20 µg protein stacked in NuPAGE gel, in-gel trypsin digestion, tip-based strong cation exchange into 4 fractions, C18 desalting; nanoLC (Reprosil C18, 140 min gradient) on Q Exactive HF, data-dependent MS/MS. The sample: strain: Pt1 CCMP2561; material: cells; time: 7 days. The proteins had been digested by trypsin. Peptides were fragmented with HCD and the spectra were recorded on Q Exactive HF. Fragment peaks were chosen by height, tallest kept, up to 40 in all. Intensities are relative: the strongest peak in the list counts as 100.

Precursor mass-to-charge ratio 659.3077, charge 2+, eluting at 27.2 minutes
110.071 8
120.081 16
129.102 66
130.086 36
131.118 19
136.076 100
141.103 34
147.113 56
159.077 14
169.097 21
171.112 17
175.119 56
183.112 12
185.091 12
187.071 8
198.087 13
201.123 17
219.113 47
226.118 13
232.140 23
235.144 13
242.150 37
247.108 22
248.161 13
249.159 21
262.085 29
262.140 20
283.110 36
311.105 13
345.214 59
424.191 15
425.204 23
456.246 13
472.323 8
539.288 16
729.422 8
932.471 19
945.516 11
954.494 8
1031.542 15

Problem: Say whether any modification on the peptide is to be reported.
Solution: Yes, specifically oxidation on M1.

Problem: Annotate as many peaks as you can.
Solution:
* 147.113 = y1+
* 248.161 = y2+
* 345.214 = y3+
* 311.105 = b2+
* 424.191 = b3+
* 129.102 = y1-H2O+
* 130.086 = y1-NH3+
* 456.246 = y4-H2O+
* 247.108 = b2-CH4SO+
* 283.110 = a2+
* 136.076 = immonium Y

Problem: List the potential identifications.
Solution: M(ox)YIEQYEPTK (prob. 0.99)

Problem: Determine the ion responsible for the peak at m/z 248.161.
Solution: The identity of the m/z 248.161 peak is y2+: the last 2 residues (TK), charge 1+.

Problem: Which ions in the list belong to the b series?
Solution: b2 and b3.